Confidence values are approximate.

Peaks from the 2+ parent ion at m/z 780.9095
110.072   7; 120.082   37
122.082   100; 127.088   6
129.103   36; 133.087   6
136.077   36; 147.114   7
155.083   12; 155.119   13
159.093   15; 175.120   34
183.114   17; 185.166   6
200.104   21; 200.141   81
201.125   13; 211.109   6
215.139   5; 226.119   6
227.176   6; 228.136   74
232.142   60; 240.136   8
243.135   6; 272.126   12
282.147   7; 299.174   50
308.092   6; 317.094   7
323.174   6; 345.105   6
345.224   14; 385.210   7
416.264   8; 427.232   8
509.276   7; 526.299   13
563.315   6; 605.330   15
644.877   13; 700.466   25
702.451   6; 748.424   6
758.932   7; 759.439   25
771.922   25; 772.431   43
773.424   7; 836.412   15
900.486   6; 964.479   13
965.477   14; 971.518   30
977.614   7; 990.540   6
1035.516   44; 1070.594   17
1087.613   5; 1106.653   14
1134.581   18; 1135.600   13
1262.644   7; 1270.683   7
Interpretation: NIAQVAQC[+57.0215]LM[+15.9949]AIGR (very high, 99%)
PTMs: carbamidomethylation on C8 and oxidation on M10 | Molecular formula: C64H113N21O20S2 | Bond coverage: 10 of 13 | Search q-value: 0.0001 | Measured neutral mass: 1559.804 Da | Order taken from the database: N1-I2, C8-M10
Ion assignments:
ion	m/z
y1	175.120
a2	200.141
b2-17	211.109
b2	228.136
y2	232.142
b3-17	282.147
b3	299.174
y3	345.224
y4	416.264
b4	427.232
b5-17	509.276
b5	526.299
y7	836.412
y8	964.479
y8 M+1	965.477
y9-64	971.518
y9	1035.516
y10	1134.581
y11	1262.644

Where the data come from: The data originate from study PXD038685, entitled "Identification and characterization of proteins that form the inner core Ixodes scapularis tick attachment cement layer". The study's record names Ixodes scapularis and Oryctolagus cuniculus. The peptides come from proteins digested with trypsin. The measurements were made on Q Exactive HF.